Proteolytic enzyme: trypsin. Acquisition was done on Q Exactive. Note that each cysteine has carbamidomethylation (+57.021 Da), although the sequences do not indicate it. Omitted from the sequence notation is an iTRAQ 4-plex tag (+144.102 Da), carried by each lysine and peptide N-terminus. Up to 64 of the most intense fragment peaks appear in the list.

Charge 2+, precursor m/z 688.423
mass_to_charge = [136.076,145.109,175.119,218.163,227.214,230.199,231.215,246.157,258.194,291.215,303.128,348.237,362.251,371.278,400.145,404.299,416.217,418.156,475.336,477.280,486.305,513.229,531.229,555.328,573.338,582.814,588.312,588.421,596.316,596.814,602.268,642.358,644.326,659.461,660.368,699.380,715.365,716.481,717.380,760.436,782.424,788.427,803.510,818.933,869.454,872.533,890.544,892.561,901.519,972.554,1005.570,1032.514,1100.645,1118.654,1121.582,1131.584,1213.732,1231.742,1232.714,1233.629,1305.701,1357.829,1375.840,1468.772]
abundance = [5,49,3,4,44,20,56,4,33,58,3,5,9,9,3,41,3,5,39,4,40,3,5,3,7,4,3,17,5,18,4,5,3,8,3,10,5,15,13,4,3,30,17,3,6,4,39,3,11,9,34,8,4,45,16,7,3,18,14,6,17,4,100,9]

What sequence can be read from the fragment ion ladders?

The neutral mass calculated from the precursor m/z 688.423 and charge 2+ is 1374.831 Da.

y ions: C-terminus first, starting mass water plus a proton (19.018):
y1 291.215: +272.197 = K(+144.10)
y2 404.299: +113.084 = L/I
y3 475.336: +71.037 = A
y4 588.421: +113.085 = L/I
y5 659.461: +71.040 = A
y6 716.481: +57.020 = G
y7 803.510: +87.029 = S
y8 890.544: +87.034 = S
y9 1005.570: +115.026 = D
y10 1118.654: +113.084 = L/I
From: last y ion; to: whole peptide (MH+); difference: 257.18 = L/I with the terminal +144.10

For the b series, read from the N-terminus and start from a proton (1.007):
b1 258.194: +257.187 = L/I with the terminal +144.10
b2 371.278: +113.084 = L/I
b3 486.305: +115.027 = D
b4 573.338: +87.033 = S
b5 660.368: +87.030 = S
b(n) 788.427: +128.059 = a gap that could be Q, or A + G
b(n) 901.519: +113.092 = L/I
b(n) 972.554: +71.035 = A
Final b -> MH+ less water: 385.27 = a gap that could be K(+144.10) + L/I

The spectrum matches IIDSSGALALK, whose calculated mass is 1374.833 Da. The masses do not tell L from I, so that choice is not read from the ladders.

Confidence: firm, 99%
Assignments: 145.109 is intact tag, 230.199 is a1, 258.194 is b1, 291.215 is y1, 303.128 is int SSGA, 371.278 is b2, 404.299 is y2, 475.336 is y3, 486.305 is b3, 555.328 is b4-18, 573.338 is b4, 588.421 is y4, 642.358 is b5-18, 659.461 is y5, 660.368 is b5, 699.380 is b6-18, 716.481 is y6, 760.436 is a7, 788.427 is b7, 803.510 is y7, 872.533 is y8-18, 890.544 is y8, 901.519 is b8, 972.554 is b9, 1005.570 is y9, 1100.645 is y10-18, 1118.654 is y10, 1375.840 is precursor